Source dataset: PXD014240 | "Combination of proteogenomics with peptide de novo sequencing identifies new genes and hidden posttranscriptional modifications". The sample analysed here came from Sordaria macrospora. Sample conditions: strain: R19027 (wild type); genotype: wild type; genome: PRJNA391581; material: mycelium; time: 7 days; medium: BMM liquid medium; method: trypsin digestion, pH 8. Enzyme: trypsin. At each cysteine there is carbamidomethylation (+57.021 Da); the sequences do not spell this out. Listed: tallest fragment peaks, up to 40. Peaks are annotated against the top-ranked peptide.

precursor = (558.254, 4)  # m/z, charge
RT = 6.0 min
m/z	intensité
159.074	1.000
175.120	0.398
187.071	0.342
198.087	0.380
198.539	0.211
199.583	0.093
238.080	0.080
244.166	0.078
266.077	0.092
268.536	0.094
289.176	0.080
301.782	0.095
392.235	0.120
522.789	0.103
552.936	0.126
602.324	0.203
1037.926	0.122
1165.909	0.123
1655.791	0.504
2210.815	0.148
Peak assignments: 175.120 -> y1+, 1655.791 -> y14+, 159.074 -> b2+, 198.087 -> b3-H2O+, 187.071 -> int. GE
Possible sequences:
1. GTGEDDPDTSRHDIM(+15.99)AQGRR (60%)
2. something else (40%)
Precursor neutral mass: 2228.987 Da